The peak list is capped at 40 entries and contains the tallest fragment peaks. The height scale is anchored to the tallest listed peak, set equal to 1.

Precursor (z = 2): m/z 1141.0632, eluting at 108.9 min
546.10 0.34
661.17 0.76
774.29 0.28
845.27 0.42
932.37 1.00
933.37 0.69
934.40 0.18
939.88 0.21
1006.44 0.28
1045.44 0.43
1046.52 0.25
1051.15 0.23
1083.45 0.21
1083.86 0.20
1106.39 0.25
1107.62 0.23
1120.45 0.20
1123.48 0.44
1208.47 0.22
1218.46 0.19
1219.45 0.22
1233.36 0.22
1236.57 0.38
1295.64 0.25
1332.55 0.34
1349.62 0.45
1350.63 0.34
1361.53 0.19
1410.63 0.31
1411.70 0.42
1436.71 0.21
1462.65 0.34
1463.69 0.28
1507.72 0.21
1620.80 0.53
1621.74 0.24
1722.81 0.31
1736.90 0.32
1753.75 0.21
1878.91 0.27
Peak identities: 546.10 (y5) | 661.17 (y6 +D) | 774.29 (y7 +I) | 845.27 (y8 +A) | 932.37 (y9 +S) | 1045.44 (y10 +I) | 1208.47 (y11 +Y) | 1295.64 (y12 +S) | 1410.63 (y13 +D) | 1753.75 (y16 +ELT) | 1236.57 (b11) | 1349.62 (b12 +I) | 1436.71 (b13 +S) | 1507.72 (b14 +A) | 1620.80 (b15 +I) | 1218.46 (b11-H2O) | 933.37 (y9+i) | 1046.52 (y10+i) | 1350.63 (b12+i) | 1621.74 (b15+i)
Suggested sequence: EITAIELTDSYISAIDAANDR
How sure: almost certain
Formula: C97H157N25O38
Monoisotopic mass: 2280.1121 Da
Mass error: -0.1 ppm
Matched intensity: 59%
Backbone bonds with an ion: 10 of 20
Neutral mass: 2280.112 Da
Residues the ladder does not order: E1-I5, E6-T8, A17-R21

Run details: Sample species: Rhizobium cf. leguminosarum. The study examines how Rhizobium leguminosarum metabolises sulfoquinovose by comparing whole-cell proteomes of cultures grown with and without sulfoquinovose. Five biological replicates per growth condition were analysed by label-free quantification. Sample conditions: material: whole cell lysate; treatment: sulfoquinovose. enzyme=trypsin. Instrument used: LTQ Orbitrap Elite. Fragmentation used: CID. Low-resolution MS/MS; allow 0.5 m/z on fragment masses.